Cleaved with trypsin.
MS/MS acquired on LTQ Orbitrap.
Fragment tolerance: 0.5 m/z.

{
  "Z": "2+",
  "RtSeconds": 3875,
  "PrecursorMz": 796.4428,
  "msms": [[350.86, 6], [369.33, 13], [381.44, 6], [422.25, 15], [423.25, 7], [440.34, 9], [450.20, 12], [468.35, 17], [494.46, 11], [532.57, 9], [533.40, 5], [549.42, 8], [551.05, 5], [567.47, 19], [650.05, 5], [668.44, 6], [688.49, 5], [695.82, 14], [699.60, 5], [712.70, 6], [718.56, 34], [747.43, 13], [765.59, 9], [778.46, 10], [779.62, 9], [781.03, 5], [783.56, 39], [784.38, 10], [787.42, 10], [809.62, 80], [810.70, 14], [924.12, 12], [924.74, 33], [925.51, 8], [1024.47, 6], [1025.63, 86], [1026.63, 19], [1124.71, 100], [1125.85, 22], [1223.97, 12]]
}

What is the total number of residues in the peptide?
15 residues long.

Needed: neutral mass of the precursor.
Taking the proton mass 1.00728 off the m/z and then multiplying by 2 gives 1590.871 Da.

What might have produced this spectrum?
#1 VGPDVVTDPAFLVTR[Label:13C(6)]: near certain, 99%

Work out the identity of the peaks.
  369.33 b4
  381.44 y3
  440.34 a5
  450.20 b5-H2O
  468.35 b5
  494.46 y4
  549.42 b6-H2O
  567.47 b6
  668.44 b7
  712.70 y6
  718.56 y13++
  765.59 b8-H2O
  783.56 b8
  784.38 b8 iso1
  787.42 precursor-H2O++
  809.62 y7
  810.70 y7 iso1
  924.74 y8
  1025.63 y9
  1026.63 y9 iso1
  1124.71 y10
  1125.85 y10 iso1
  1223.97 y11

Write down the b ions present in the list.
b4, b5, b6, b7 and b8.